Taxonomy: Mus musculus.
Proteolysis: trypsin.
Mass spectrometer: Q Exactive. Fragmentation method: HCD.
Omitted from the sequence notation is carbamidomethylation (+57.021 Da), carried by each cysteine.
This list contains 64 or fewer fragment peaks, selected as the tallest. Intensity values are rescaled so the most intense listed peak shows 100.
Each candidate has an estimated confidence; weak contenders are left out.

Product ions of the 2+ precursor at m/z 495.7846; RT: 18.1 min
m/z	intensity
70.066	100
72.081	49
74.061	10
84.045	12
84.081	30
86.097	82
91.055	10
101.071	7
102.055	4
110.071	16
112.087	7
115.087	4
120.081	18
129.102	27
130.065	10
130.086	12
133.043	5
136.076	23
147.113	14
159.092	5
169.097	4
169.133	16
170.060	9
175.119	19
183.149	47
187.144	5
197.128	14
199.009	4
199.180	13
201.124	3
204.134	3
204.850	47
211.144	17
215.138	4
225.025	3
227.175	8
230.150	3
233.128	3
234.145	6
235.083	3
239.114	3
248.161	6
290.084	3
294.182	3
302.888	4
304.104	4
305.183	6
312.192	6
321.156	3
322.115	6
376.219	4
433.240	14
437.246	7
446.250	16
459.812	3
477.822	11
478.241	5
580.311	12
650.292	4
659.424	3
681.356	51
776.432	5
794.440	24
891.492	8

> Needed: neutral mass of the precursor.
Multiplying (m/z − 1.00728) by 2 gives a neutral mass of 989.555 Da.

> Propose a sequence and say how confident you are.
VPLTFGAGTK [99%]

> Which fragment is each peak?
70.066	immonium P
72.081	immonium V
74.061	immonium T
84.081	immonium K-NH3
86.097	immonium L/I
120.081	immonium F
129.102	y_1-H2O
130.086	y_1-NH3
147.113	y_1
169.133	a_2
183.149	internal-PL-CO
187.144	internal-LT-CO
197.128	b_2
211.144	internal-PL
215.138	internal-LT
230.150	y_2-H2O
248.161	y_2
294.182	internal-PLT-H2O
305.183	y_3
312.192	internal-PLT
376.219	y_4
433.240	y_5
437.246	y_9-H2O^2+
446.250	y_9^2+
580.311	y_6
681.356	y_7
776.432	y_8-H2O
794.440	y_8
891.492	y_9

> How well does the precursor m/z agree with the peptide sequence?
The calculated m/z equals 495.7846; accordingly, the error equals +0.1 ppm.

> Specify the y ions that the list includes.
y1, y2, y3, y4, y5, y6, y7, y8 and y9.